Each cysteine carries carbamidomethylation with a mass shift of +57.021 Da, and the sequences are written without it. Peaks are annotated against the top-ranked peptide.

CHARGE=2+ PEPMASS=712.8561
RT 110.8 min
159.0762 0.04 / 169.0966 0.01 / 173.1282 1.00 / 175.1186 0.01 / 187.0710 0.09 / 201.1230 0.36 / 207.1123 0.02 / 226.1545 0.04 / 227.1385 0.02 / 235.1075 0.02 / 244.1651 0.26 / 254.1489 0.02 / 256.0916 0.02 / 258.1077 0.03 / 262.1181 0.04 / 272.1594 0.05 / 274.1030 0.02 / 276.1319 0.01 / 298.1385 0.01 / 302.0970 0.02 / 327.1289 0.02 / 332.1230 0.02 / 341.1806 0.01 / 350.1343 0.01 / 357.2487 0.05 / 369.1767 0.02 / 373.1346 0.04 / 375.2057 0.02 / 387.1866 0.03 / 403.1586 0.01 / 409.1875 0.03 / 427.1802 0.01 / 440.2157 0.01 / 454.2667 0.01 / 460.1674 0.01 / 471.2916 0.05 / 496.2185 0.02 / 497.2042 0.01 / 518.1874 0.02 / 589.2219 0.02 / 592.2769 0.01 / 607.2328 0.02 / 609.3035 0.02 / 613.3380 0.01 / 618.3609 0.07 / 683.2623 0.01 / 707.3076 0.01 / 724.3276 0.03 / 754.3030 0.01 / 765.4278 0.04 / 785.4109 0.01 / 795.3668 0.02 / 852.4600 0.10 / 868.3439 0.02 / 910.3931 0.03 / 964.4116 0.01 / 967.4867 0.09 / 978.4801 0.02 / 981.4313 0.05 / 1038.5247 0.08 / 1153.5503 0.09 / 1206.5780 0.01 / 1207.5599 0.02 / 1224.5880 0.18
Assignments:
244.1651: y2
357.2487: y3
471.2916: y4
618.3609: y5
765.4278: y6
852.4600: y7
967.4867: y8
1038.5247: y9
1153.5503: y10
1224.5880: y11
201.1230: b2
272.1594: b3
387.1866: b4
226.1545: y2-H2O
227.1385: y2-NH3
454.2667: y4-NH3
1206.5780: y11-H2O
1207.5599: y11-NH3
254.1489: b3-H2O
369.1767: b4-H2O
440.2157: b5-H2O
173.1282: a2
159.0762: AD-CO internal
187.0710: AD internal
207.1123: SF-CO internal
235.1075: SF internal
256.0916: ADS-H2O internal
258.1077: ADA internal
262.1181: FN internal
274.1030: ADS internal
302.0970: DAD internal
332.1230: DSF-H2O internal
350.1343: DSF internal
373.1346: ADAD internal
409.1875: FFN internal
496.2185: SFFN internal
497.2042: DSFF internal
Putative peptide: SIADADSFFNLPK
Confidence: 0.99
Mods: none
Chemical formula: C65H97N15O21
Calculated monoisotopic mass: 1423.6983 Da
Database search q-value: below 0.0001
Protein: Cytoplasmic protein (SPO3566, Q5LMJ7)
Location: 232-244
Species: Ruegeria pomeroyi
Observed mass: 1423.698 Da

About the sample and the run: Organisms in this study: Alteromonas macleodii and Ruegeria pomeroyi DSS-3. Experimental condition: strain: DSS-3; material: cells; medium: acetate. Proteolytic enzyme: trypsin. The experiment used Orbitrap Fusion as its mass spectrometer.